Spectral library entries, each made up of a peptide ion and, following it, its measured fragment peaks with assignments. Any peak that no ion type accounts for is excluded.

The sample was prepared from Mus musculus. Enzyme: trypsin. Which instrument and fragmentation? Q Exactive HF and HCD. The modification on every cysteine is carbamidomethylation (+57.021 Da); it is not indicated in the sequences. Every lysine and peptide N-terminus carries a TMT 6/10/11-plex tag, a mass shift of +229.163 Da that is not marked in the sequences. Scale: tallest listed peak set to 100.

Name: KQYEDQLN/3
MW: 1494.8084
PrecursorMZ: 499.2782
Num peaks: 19
101.071 9 imm Q
102.055 2 imm E
116.034 4 y1-NH3
133.061 70 y1
136.076 9 imm Y
229.118 4 y2-NH3
230.170 27 intact tag
246.145 3 y2
294.218 5 b1^2+
358.247 15 b2^2+
431.266 2 b3-NH3^2+
439.779 12 b3^2+
504.300 18 b4^2+
552.807 3 b5-H2O^2+
561.813 100 b5^2+
587.428 4 b1
617.330 3 b6-NH3^2+
625.842 15 b6^2+
1122.619 6 b5
Match confidence: confident, 99%

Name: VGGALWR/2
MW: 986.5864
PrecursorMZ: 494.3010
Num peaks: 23
112.087 10 imm R-NH3
157.108 4 y1-H2O
158.092 22 y1-NH3
159.092 80 imm W
175.119 76 y1
186.087 7 GGA internal
230.170 77 intact tag
299.171 8 GGAL internal
300.171 5 LW internal
301.244 18 a1
329.239 16 b1
344.172 27 y2-NH3
361.198 8 y2
386.260 5 b2
443.281 24 b3
457.255 7 y3-NH3
486.324 36 a4
514.319 100 b4
599.408 24 a5
602.338 6 y5
627.403 52 b5
642.336 3 y6-NH3
659.363 27 y6
Match confidence: confident, 99%